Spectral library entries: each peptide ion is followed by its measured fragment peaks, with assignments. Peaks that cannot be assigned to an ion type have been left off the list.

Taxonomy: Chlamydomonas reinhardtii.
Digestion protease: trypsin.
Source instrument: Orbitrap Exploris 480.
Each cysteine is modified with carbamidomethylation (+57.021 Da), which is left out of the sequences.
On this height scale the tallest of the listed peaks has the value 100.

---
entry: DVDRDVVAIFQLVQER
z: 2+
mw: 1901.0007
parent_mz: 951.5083
mz_values: [215.1027, 287.1359, 389.2179, 415.1934, 432.2199, 469.2048, 486.2317, 584.2306, 601.2592, 683.2975, 772.4215, 786.9453, 799.3946, 853.4097, 870.4294, 919.5030, 983.5202, 1032.5875, 1103.6224, 1202.7036, 1301.7675, 1371.7134, 1416.7837]
intensity_values: [42, 30, 31, 45, 40, 39, 60, 89, 100, 45, 28, 51, 35, 29, 58, 74, 69, 35, 92, 48, 36, 30, 33]
label: ["b_2", "y_2-NH3", "internal-IFQ", "y_3-NH3", "y_3", "b_4-NH3", "b_4", "b_5-NH3", "b_5", "b_6-NH3", "y_6", "y_13++", "b_7", "b_8-NH3", "b_8", "y_7", "b_9", "y_8", "y_9", "y_10", "y_11", "b_12", "y_12"]
Estimated probability: 99%

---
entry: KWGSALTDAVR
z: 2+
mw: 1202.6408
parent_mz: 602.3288
mz_values: [159.0921, 171.1136, 175.1196, 215.1401, 287.1870, 298.1554, 315.1835, 345.2252, 372.2065, 561.3008, 593.3199, 593.8156, 674.3849, 832.4597, 859.4338, 889.4755, 1075.5555]
intensity_values: [61, 15, 24, 4, 3, 13, 5, 11, 3, 7, 7, 10, 7, 13, 6, 100, 81]
label: ["Imm-W", "internal-AV", "y_1", "internal-LT", "a_2", "b_2-NH3", "b_2", "y_3", "b_3", "y_5", "precursor-H2O++", "precursor-NH3++", "y_6", "y_8", "b_8", "y_9", "y_10"]
Estimated probability: 99%

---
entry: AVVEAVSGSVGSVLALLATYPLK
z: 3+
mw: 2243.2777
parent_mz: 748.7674
mz_values: [171.1132, 258.1446, 300.1563, 357.2151, 357.2507, 371.2310, 374.2058, 399.2241, 470.2624, 520.3129, 569.3313, 621.3622, 692.3981, 805.4823, 918.5686, 989.6071, 1102.6886, 1345.8085]
intensity_values: [35, 18, 28, 25, 100, 28, 18, 19, 40, 29, 31, 28, 82, 49, 32, 39, 33, 20]
label: ["b_2", "internal-AVS", "internal-VEA", "internal-GSVL", "y_3", "a_4", "internal-YPL", "b_4", "b_5", "y_4", "b_6", "y_5", "y_6", "y_7", "y_8", "y_9", "y_10", "y_13"]
Estimated probability: 98%

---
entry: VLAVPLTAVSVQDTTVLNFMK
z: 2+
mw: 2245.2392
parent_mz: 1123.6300
mz_values: [284.1973, 312.1923, 355.2707, 383.2294, 383.2656, 482.2983, 652.3511, 682.8472, 932.4982, 1068.5397, 1196.5984, 1295.6743, 1364.6874, 1382.7020, 1481.7693, 1552.8058, 1653.8556, 1863.9923]
intensity_values: [56, 7, 12, 10, 8, 10, 10, 30, 11, 6, 13, 7, 100, 23, 12, 8, 8, 41]
label: ["b_3", "internal-PLT", "a_4", "internal-PLTA", "b_4", "internal-PLTAV", "y_5", "y_12-H2O++", "y_17++", "y_9", "y_10", "y_11", "y_12-H2O", "y_12", "y_13", "y_14", "y_15", "y_17"]
Estimated probability: 99%

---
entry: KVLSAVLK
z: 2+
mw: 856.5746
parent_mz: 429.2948
mz_values: [211.1442, 258.1463, 260.1975, 371.2295, 420.7820, 499.3269, 517.3349, 581.3712, 598.3925, 630.4191, 711.4749, 729.4887]
intensity_values: [12, 7, 24, 21, 37, 6, 17, 7, 16, 100, 9, 61]
label: ["b_2-NH3", "internal-SAV", "y_2", "internal-VLSA", "precursor-NH3++", "b_5", "y_5", "b_6-NH3", "b_6", "y_6", "b_7", "y_7"]
Estimated probability: 99%

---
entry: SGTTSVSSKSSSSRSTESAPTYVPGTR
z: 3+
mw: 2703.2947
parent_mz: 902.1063
mz_values: [199.1078, 228.0987, 329.1461, 362.1731, 413.2160, 416.1767, 430.2421, 445.7407, 515.2465, 529.3118, 692.3757, 793.4219, 819.8846, 820.3881, 828.8904, 890.4756, 896.1060, 898.9189, 907.9238, 908.4272, 961.5132, 990.4904, 999.5007, 1043.0173, 1048.5469, 1077.5236, 1086.5326, 1136.0686, 1159.5695, 1179.5847, 1230.1017, 1725.7885, 1786.8431, 1814.8439]
intensity_values: [3, 3, 6, 3, 9, 3, 24, 16, 4, 5, 9, 8, 3, 5, 7, 100, 3, 9, 3, 5, 16, 3, 8, 8, 24, 6, 33, 15, 3, 15, 10, 3, 3, 8]
label: ["internal-PT", "b_3-H2O", "b_4-H2O", "internal-PTY", "y_4-NH3", "b_5-H2O", "y_4", "y_8++", "b_6-H2O", "y_5", "y_6", "y_7", "b_17-H2O++", "b_17-H2O++ M+1", "b_17++", "y_8", "precursor-H2O+++", "b_19-H2O++", "b_19++", "b_19++ M+1", "y_9", "y_19-H2O++", "y_19++", "y_20++", "y_10", "y_21-H2O++", "y_21++", "y_22++", "y_11-H2O", "y_23++", "y_24++", "b_18-H2O", "a_19", "b_19"]
Estimated probability: 99%